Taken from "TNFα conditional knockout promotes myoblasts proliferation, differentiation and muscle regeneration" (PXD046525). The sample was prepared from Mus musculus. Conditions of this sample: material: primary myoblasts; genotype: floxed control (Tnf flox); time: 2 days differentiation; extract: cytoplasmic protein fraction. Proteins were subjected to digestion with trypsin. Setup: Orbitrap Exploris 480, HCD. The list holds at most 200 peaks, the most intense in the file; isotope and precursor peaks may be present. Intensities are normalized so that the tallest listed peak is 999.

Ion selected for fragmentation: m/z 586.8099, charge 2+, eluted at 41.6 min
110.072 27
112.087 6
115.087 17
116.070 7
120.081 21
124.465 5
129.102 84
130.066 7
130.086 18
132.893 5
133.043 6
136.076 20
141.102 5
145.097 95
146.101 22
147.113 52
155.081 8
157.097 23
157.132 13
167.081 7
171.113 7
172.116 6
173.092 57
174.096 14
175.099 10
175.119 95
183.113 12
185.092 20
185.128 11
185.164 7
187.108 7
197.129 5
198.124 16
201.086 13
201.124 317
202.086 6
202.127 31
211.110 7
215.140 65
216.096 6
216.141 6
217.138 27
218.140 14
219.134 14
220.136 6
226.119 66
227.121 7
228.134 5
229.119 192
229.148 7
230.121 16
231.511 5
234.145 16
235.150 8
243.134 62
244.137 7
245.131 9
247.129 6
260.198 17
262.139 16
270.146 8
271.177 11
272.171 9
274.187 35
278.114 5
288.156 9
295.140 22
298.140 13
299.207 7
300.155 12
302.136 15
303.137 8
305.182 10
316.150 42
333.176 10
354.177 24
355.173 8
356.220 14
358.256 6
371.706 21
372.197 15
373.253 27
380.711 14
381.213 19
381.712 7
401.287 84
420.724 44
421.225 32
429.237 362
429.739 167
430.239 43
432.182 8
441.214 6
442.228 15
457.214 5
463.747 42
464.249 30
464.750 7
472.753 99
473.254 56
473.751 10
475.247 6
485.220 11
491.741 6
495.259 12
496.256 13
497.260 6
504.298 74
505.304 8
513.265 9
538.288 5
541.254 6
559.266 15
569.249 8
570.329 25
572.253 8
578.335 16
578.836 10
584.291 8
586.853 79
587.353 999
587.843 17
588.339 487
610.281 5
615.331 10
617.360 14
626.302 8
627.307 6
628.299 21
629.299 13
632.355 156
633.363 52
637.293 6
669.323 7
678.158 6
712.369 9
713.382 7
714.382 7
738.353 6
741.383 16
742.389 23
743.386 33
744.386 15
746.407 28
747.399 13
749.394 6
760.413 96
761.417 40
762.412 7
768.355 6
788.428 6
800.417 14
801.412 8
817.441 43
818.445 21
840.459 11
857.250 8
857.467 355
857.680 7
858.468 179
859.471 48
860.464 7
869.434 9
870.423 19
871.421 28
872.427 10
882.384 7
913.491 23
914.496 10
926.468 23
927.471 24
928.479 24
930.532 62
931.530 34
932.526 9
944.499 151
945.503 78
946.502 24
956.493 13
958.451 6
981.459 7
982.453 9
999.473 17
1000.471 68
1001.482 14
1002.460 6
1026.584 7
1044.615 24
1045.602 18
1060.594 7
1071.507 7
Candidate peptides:
1. DLSPQQMVVR 99%
Precursor error: +2.8 ppm
Cleavages seen: 8 of 9
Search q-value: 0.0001
Source protein: Histidine--tRNA ligase, mitochondrial (Hars2, Q99KK9)
Measured neutral mass: 1171.605 Da
Order taken from the database: D1-L2
Matched peaks:
112.087 imm R-NH3
157.097 internal SP-CO
167.081 internal SP-H2O
175.119 y1
185.092 internal SP
198.124 internal PQ-CO
201.124 a2
202.127 a2 isotope
211.110 b2-H2O
226.119 internal PQ
227.121 internal PQ isotope
229.119 b2
230.121 b2 isotope
274.187 y2
288.156 a3
298.140 b3-H2O
316.150 b3
354.177 internal PQQ
372.197 y6-NH3 2+
373.253 y3
380.711 y6 2+
420.724 y7-NH3 2+
421.225 y7-NH3 2+ isotope
429.237 y7 2+
429.739 y7 2+ isotope
430.239 y7 2+ 2nd isotope
463.747 y8-H2O 2+
464.249 y8-H2O 2+ isotope
464.750 y8-H2O 2+ 2nd isotope
472.753 y8 2+
473.254 y8 2+ isotope
473.751 y8 2+ 2nd isotope
485.220 internal PQQM
504.298 y4
505.304 y4 isotope
615.331 y5-NH3
632.355 y5
633.363 y5 isotope
669.323 b6
743.386 y6-NH3
744.386 y6-NH3 isotope
760.413 y6
761.417 y6 isotope
857.467 y7
858.468 y7 isotope
859.471 y7 2nd isotope
927.471 y8-NH3
928.479 y8-NH3 isotope
944.499 y8
945.503 y8 isotope
946.502 y8 2nd isotope
Probably mixed in: LELAEQALASK, charge 2, m/z 586.83; its peaks: y1 147.113, y2 234.145, b2 243.134, y3 305.182, b3 356.220, y6 617.360, y7 746.407, y8 817.441, y9 930.532